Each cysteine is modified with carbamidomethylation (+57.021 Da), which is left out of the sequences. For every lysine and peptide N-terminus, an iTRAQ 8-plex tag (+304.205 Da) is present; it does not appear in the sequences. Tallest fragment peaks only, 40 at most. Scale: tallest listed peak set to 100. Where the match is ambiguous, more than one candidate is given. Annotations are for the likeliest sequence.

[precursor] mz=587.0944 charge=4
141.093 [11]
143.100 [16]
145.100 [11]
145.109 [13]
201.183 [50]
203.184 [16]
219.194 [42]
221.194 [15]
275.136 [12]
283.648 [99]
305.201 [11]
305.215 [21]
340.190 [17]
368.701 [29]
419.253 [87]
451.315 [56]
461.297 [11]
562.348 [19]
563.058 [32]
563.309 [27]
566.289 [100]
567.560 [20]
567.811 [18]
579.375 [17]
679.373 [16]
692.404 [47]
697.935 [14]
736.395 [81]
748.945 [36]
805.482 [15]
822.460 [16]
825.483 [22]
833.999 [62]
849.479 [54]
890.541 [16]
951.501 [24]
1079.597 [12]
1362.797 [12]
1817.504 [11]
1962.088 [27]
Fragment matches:
ion	m/z
cleaved tag	305.22
b1	419.25
y1	451.32
y2-NH3	562.35
b2	566.29
y2	579.38
b3	679.37
y6^2+	692.40
b7^2+	697.94
b4	736.40
y7^2+	748.95
y8^2+	805.48
y4	822.46
y9-NH3^2+	825.48
y9^2+	834.00
b5	849.48
y10^2+	890.54
y5	951.50
Best match: NM(ox)LGLLKEENQK [0.99]
Mods: oxidation on M2 | Molecular formula: C81[13C]21H177N26[15N]3O30S | Theoretical neutral mass: 2344.3552 Da | Neutral mass: 2344.348 Da

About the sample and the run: The sample derives from Phaeodactylum tricornutum. Sample details: material: cells; fraction: fraction 1. Acquisition instrument: LTQ Orbitrap Velos.